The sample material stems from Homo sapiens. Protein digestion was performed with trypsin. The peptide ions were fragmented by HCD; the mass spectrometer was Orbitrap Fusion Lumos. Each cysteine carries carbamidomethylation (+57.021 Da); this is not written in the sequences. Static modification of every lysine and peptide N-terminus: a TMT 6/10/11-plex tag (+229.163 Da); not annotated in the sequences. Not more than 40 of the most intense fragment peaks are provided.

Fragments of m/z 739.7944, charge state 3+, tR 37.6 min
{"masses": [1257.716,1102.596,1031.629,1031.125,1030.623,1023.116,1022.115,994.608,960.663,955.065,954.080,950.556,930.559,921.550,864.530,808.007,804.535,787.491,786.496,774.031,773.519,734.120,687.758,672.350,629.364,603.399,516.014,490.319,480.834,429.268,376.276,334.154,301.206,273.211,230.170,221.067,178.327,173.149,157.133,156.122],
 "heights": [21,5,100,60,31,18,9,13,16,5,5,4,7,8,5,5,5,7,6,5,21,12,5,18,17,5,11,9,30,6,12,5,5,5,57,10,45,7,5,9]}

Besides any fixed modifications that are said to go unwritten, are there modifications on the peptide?
No, none to report.

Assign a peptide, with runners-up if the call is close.
  AQQDKLDKINK - almost certain

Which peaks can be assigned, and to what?
tag ion 230.17, a1 273.21, b1 301.21, y1 376.28, b2 429.27, y4^2+ 480.83, y2 490.32, y3 603.40, b7^2+ 629.36, b4 672.35, parent-17^3+ 734.12, y7^2+ 773.52, b8^2+ 808.01, b9^2+ 864.53, b10^2+ 921.55, y4 960.66, b7 1257.72

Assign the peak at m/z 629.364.
Ion b7^2+ is the peak at m/z 629.364: the first 7 residues (AQQDKLD), charge 2+.

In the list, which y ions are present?
y1, y2, y3, y4 and y7.

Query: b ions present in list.
b1, b2, b4, b7, b8, b9 and b10.

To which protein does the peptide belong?
Structural maintenance of chromosomes protein 4 (SMC4, Q9NTJ3), residues 901 to 911.